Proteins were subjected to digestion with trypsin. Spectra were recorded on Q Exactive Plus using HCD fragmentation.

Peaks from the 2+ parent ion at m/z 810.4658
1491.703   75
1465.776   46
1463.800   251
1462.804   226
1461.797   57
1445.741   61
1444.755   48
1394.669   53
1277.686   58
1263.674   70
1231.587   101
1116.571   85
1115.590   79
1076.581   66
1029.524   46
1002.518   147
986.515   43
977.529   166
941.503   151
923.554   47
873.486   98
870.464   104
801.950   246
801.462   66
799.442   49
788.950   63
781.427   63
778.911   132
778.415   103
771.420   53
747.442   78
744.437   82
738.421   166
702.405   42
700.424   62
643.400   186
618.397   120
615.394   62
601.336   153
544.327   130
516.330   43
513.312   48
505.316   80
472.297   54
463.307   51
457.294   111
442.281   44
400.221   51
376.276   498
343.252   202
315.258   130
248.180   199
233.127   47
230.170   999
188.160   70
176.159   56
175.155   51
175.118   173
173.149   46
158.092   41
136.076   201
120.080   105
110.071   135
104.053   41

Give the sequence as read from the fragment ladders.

With a charge of 2+, the precursor at m/z 810.4658 amounts to 1618.917 Da as a neutral molecule.

Starting from water plus a proton (19.018), the y series reads from the C-terminus:
y1 376.276: +357.258 = K(+229.16)
y2 505.316: +129.040 = E
y3 618.397: +113.081 = L/I
y4 747.442: +129.045 = E
y6 977.529: +230.087 = maybe E + T; order not shown
y 1277.686: +300.157 = a stretch that the mass alone does not identify
MH+ exceeds the last y ion by 342.24, corresponding to L/I with the terminal +229.16

Take a proton (1.007) as the start and read the b series from the N-terminus:
b1 343.252: +342.245 = L/I with the terminal +229.16
b2 457.294: +114.042 = N
b3 544.327: +87.033 = S
b4 643.400: +99.073 = V
b5 744.437: +101.037 = T
b6 873.486: +129.049 = E
b7 1002.518: +129.032 = E
Delta mass, final b ion to full peptide (MH+ minus water): 599.40 = a stretch that the mass alone does not identify

Assigned peptide [+229.1629]-LNSVTEEIEK[+229.1629], theoretical mass 1618.918 Da. Telling L from I takes more than these masses.

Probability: 0.99
Fragment assignments: cleaved tag = 230.170 | a1 = 315.258 | b1 = 343.252 | y1 = 376.276 | b2 = 457.294 | y2 = 505.316 | a3 = 516.330 | b3 = 544.327 | y3 = 618.397 | b4 = 643.400 | b5 = 744.437 | y4 = 747.442 | p-H2O(2+) = 801.462 | p-NH3(2+) = 801.950 | b6 = 873.486 | y6 = 977.529 | b7 = 1002.518 | y9 = 1277.686